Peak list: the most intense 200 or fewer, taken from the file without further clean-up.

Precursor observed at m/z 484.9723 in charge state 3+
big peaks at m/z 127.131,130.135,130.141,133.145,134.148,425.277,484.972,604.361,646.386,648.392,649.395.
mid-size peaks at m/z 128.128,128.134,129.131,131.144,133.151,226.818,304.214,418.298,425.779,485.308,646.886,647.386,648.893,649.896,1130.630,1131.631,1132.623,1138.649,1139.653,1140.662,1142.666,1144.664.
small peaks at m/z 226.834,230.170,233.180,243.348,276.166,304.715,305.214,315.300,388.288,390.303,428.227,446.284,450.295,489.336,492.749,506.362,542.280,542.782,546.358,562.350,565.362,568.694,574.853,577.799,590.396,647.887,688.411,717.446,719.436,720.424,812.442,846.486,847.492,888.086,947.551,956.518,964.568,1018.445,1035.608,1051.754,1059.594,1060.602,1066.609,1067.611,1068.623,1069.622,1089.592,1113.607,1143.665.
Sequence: (tmtpro)-LADLEK(tmtpro)R
How sure: good, 95%
Chemical formula: C52[13C]14H115N13[15N]4O18 | Calculated monoisotopic mass: 1451.8957 Da | Backbone bonds with an ion: 5 of 6 | Protein's organism: Bdellovibrio bacteriovorus | Order not shown by the fragments: K6-R7
Peak annotations:
127.131: reporter ion
128.128: reporter ion
128.134: reporter ion
129.131: reporter ion
130.135: reporter ion
130.141: reporter ion
131.144: reporter ion
133.145: reporter ion
133.151: reporter ion
134.148: reporter ion
304.214: y(2)++
304.715: y(2)++ isotope
305.214: cleaved tag
390.303: a(1)
418.298: b(1)
425.277: y(4)++
425.779: y(4)++ isotope
484.972: p+++
485.308: p+++ isotope
489.336: b(2)
590.396: y(2)-NH3
604.361: b(3)
717.446: b(4)
719.436: y(3)-NH3
846.486: b(5)
847.492: b(5) isotope
947.551: y(5)-NH3
964.568: y(5)
1035.608: y(6)

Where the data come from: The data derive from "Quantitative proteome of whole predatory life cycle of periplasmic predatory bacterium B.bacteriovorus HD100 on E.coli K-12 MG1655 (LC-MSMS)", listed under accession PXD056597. Source organism: Bdellovibrio bacteriovorus HD100. The sample: strain: HD100 and K-12 MG1655; material: cell pellet; genotype: wild type; medium: Ca/HEPES buffer. The enzyme used for digestion was trypsin. The measurements were made on Orbitrap Fusion Lumos.